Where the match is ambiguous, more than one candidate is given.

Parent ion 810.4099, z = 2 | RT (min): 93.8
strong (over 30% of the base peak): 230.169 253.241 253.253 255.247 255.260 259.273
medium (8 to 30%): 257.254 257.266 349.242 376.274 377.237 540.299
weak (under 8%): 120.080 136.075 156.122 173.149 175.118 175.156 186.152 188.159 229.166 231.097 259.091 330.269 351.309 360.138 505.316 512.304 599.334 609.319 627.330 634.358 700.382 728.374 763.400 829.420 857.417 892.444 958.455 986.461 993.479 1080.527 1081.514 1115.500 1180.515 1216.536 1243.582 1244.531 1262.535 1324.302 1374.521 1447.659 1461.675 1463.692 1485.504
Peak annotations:
376.274: y1 +K[+229.1629]
505.316: y2 +E
634.358: y3 +E
763.400: y4 +E
892.444: y5 +E
1080.527: y7 +ST
1243.582: y8 +Y
377.237: b1 +[+229.1629]-F
540.299: b2 +Y
627.330: b3 +S
728.374: b4 +T
857.417: b5 +E
986.461: b6 +E
1115.500: b7 +E
609.319: b3-18
349.242: a1
512.304: a2
599.334: a3
700.382: a4
829.420: a5
360.138: internal TEE
120.080: F immonium
136.075: Y immonium
230.169: tag ion
Rank 1: [+229.1629]-FYSTEEEEK[+229.1629] (prob. 99%)
Modified residues: a TMT 6/10/11-plex tag on the N-terminus and a TMT 6/10/11-plex tag on K9; Molecular formula: C67[13C]8H112N12[15N]2O25; Calculated monoisotopic mass: 1618.8132 Da; Precursor mass error: -4.9 ppm; Explained intensity: 34%; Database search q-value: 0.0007; Observed mass: 1618.805 Da; Order taken from the database: none

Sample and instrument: Sample species: Mytilus galloprovincialis. Experimental condition: material: oocytes; multiplexed conditions: seawater control, DMSO 1.5 M, ethylene glycol 1.5 M, each cryoprotectant with flash freezing or monitored slow freezing; fraction: 1. Proteins were proteolysed with trypsin. Measurements were performed with LTQ Orbitrap Elite as the instrument.